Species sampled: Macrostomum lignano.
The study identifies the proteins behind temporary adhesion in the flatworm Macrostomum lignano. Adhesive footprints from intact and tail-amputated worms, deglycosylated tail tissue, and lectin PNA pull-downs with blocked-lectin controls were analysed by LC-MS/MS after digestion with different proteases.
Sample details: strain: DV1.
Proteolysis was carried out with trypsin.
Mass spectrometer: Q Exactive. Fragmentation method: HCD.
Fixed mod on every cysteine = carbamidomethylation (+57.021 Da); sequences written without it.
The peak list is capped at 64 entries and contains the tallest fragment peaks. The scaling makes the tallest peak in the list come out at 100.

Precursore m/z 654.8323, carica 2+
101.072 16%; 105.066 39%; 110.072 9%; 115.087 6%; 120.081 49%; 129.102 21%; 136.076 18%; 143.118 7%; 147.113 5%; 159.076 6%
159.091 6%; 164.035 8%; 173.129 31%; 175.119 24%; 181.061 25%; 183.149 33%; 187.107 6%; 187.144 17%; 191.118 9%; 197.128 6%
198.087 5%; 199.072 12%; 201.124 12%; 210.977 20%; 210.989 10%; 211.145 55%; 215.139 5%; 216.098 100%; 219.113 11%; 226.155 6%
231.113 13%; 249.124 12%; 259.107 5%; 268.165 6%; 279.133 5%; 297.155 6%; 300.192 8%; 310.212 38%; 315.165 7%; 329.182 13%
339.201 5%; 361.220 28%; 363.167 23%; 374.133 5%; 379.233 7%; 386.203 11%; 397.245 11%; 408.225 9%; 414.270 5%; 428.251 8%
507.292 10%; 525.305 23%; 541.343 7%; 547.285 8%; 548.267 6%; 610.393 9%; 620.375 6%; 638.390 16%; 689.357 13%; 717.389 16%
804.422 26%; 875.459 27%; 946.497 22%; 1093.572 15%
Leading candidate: SQFAASGLADSVR
Posterior probability: 0.99
Molecular formula: C55H89N17O20
Calculated mass: 1307.6470 Da
Bond coverage: 8 of 12
Observed mass: 1307.650 Da
Peaks accounted for:
- y1, 175.119
- y3, 361.220
- y5, 547.285
- y7, 717.389
- y8, 804.422
- y9, 875.459
- y10, 946.497
- y11, 1093.572
- b2, 216.098
- b3, 363.167
- b2-H2O, 198.087
- b2-NH3, 199.072
- int ASGL, 329.182
- imm. Q, 101.072
- imm. F, 120.081